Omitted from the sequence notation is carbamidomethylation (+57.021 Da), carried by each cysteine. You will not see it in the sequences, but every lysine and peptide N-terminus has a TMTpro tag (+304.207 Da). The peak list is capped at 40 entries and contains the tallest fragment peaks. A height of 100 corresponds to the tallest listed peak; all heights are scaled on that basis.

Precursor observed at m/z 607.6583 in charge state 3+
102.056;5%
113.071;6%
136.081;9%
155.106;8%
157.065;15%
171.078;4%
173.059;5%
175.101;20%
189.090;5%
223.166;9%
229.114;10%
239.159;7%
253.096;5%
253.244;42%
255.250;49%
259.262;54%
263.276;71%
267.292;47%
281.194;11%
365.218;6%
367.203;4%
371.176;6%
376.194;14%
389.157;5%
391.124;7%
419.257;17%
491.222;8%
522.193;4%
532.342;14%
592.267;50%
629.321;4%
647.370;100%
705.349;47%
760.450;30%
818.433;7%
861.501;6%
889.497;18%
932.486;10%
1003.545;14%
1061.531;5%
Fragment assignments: 376.19 is y3 +SNR; 491.22 is y4 +D; 592.27 is y5 +T; 705.35 is y6 +I; 818.43 is y7 +L; 932.49 is y8 +N; 1061.53 is y9 +E; 419.26 is b1 +N; 532.34 is b2 +L; 647.37 is b3 +D; 760.45 is b4 +L; 889.50 is b5 +E; 1003.55 is b6 +N; 861.50 is a5; 102.06 is E immonium
Match: NLDLENLITDSNR [99%]
Chemical formula: C70[13C]7H130N20[15N]2O28 | Error: -3.8 ppm | Explained intensity: 45% | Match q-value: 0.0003

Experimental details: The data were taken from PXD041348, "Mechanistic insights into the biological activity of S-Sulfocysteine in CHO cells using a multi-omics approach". The biological material was derived from Cricetulus griseus. Conditions of this sample: run type: fraction series; strain: CHO-K1 GS; material: cells; extract: tryptic peptides, high pH reversed-phase fraction; fraction: fraction 2. Enzymatic digestion was performed using trypsin. The instrument in this experiment was timsTOF Pro.